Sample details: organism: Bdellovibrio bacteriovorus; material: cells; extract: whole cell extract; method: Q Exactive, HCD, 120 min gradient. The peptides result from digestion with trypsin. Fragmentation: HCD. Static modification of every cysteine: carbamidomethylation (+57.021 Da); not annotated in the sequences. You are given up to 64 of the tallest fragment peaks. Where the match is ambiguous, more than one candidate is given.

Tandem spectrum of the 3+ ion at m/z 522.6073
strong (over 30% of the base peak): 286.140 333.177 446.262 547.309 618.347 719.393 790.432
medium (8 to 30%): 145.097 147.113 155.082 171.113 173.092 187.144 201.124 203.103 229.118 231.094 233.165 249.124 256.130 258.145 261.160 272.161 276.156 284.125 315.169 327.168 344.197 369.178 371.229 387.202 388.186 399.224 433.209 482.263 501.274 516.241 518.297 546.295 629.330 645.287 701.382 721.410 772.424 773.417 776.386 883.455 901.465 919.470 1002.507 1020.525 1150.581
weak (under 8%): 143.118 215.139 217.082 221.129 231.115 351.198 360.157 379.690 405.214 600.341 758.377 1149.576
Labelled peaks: y1 +K at 147.113, y2 +E at 276.156, y3 +G at 333.177, y4 +I at 446.262, y5 +T at 547.309, y6 +A at 618.347, y7 +T at 719.393, y8 +A at 790.432, y9 +E at 919.470, y10 +T at 1020.525, b2 +LG at 171.113, b3 +D at 286.140, b4 +L at 399.224, b5 +F at 546.295, b7 +TE at 776.386, y3-H2O at 315.169, y6-H2O at 600.341, y7-H2O at 701.382, y7-H2O^2 at 351.198, y8-H2O at 772.424, y8-NH3^2 at 387.202, y9-H2O at 901.465, y10-H2O at 1002.507, y11-H2O at 1149.576, b6-H2O at 629.330, b7-H2O at 758.377, a2 at 143.118, a3 at 258.145, a4 at 371.229, a5 at 518.297, internal AT-CO at 145.097, internal AT-H2O at 155.082, internal AT at 173.092, internal TI-CO at 187.144, internal DL-CO at 201.124, internal TI at 215.139, internal FT-CO at 221.129, internal DL at 229.118, internal FT-H2O at 231.115, internal LF-CO at 233.165, internal FT at 249.124, internal LF at 261.160, internal TIG at 272.161, internal GDLF at 433.209, y11-H2O iso1 at 1150.581
First choice: LGDLFTEATATIGEK
Estimated probability: 0.99
Molecular formula: C69H112N16O25
Monoisotopic mass: 1564.7985 Da
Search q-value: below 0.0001
Protein: Elongation factor Ts (tsf, P61331)
Location: 121-135
Species: Bdellovibrio bacteriovorus
Neutral mass: 1564.800 Da
Stretches of unproven order: L1-G2